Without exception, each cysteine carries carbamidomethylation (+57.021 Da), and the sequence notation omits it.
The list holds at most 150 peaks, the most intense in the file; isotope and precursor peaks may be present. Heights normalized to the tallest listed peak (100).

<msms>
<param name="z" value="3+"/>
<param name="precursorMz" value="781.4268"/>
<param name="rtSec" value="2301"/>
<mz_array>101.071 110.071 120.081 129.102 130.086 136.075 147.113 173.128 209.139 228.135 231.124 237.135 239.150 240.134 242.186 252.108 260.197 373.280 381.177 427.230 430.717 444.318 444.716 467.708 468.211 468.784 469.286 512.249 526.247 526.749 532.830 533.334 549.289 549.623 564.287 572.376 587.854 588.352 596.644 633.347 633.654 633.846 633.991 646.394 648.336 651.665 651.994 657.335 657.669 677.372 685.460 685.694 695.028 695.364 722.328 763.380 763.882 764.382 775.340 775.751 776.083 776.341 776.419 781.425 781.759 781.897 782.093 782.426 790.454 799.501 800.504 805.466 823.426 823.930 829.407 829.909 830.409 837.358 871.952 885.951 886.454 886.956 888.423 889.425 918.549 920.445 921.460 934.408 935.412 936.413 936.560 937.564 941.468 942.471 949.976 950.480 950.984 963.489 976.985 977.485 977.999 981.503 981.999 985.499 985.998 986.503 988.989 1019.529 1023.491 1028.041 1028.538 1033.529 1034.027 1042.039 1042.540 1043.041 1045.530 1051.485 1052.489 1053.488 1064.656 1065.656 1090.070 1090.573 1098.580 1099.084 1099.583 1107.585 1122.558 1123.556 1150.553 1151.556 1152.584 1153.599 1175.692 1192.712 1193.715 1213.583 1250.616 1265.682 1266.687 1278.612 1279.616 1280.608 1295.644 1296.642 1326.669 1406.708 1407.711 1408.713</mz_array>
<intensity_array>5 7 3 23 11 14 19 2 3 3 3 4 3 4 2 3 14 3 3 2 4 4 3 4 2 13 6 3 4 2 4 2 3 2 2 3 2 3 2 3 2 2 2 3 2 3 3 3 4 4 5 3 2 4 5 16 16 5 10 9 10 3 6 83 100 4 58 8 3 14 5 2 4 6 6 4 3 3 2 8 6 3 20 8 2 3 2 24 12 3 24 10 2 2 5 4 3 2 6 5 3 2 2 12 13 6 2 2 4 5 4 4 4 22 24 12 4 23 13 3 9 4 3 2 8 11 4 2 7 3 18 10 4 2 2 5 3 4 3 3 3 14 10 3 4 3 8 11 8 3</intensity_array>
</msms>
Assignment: SLRECELYVQKHNIQALLK - secure, 99%
Modifications: only the fixed ones
Error: +0.4 ppm
Share of listed intensity explained: 80%
Backbone bonds with an ion: 13 of 18
Species: Homo sapiens
Stretches of unproven order: S1-E6
Fragment annotation: precursor^3 iso1 (781.759) | precursor^3 (781.425) | precursor^3 iso2 (782.093) | y8 (936.560) | b17^2 iso1 (1042.540) | y1-H2O (129.102) | b8 (1051.485) | b17^2 (1042.039) | b7 (888.423) | y1 (147.113) | b9 (1150.553) | b12-H2O^2 (763.380) | b12-H2O^2 iso1 (763.882) | y2 (260.197) | Imm-Y (136.075) | b10 (1278.612) | y7 (799.501) | y8^2 (468.784) | b8 iso1 (1052.489) | b16^2 iso1 (985.998) | b17^2 iso2 (1043.041) | b16^2 (985.499) | y1-NH3 (130.086) | b11 (1406.708) | b18^2 iso1 (1099.084) | b6 (775.340) | precursor-NH3^3 iso1 (776.083) | b10 iso1 (1279.616) | y8 iso1 (937.564) | b9 iso1 (1151.556) | y9 (1064.656) | precursor-NH3^3 (775.751) | b11 iso1 (1407.711) | precursor^3 iso3 (782.426) | b18^2 (1098.580) | b7 iso1 (889.425) | b14^2 (885.951) | a9 (1122.558) | Imm-H (110.071) | precursor-NH3^3 iso2 (776.419) | b16-NH3^2 (976.985) | b14^2 iso1 (886.454) | b13^2 (829.407) | b16^2 iso2 (986.503) | y8^2 iso1 (469.286) | b12-H2O^2 iso2 (764.382) | b16-NH3^2 iso1 (977.485) | y7 iso1 (800.504) | y10 (1192.712) | b15^2 (949.976) | Imm-Q (101.071) | y6 (685.460) | b17-NH3^2 iso1 (1034.027) | y9 iso1 (1065.656) | b13^2 iso1 (829.909) | b18^2 iso2 (1099.583) | b8^2 (526.247) | y9^2 (532.830) | y4 (444.318) | b15^2 iso1 (950.480) | b17-NH3^2 (1033.529) | a8 (1023.491) | b6 iso1 (776.341) | y3 (373.280) | y10 iso1 (1193.715) | y5 (572.376) | b14^2 iso2 (886.956) | a10 (1250.616) | a9 iso1 (1123.556) | b15^2 iso2 (950.984) | b7^2 (444.716) | internal HN (252.108) | internal VQ (228.135) | b18-NH3^2 (1090.070) | y10-NH3^2 (588.352) | b8 iso2 (1053.488) | b13^2 iso2 (830.409) | b11 iso2 (1408.713) | y11^2 (646.394) | b8^2 iso1 (526.749) | y10-NH3 (1175.692) | b15-NH3^2 (941.468) | y2-H2O (242.186) | y9^2 iso1 (533.334) | b18-NH3^2 iso1 (1090.573) | a2 (173.128) | internal NIQA (427.230)

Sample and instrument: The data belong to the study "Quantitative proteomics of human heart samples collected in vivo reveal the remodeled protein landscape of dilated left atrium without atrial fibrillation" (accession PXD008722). The sample analysed here came from Homo sapiens. Conditions of this sample: material: right atrium biopsy; clinical group: mitral valve regurgitation; fraction: 5. Cleaved with trypsin. Spectra were recorded on Q Exactive using HCD fragmentation.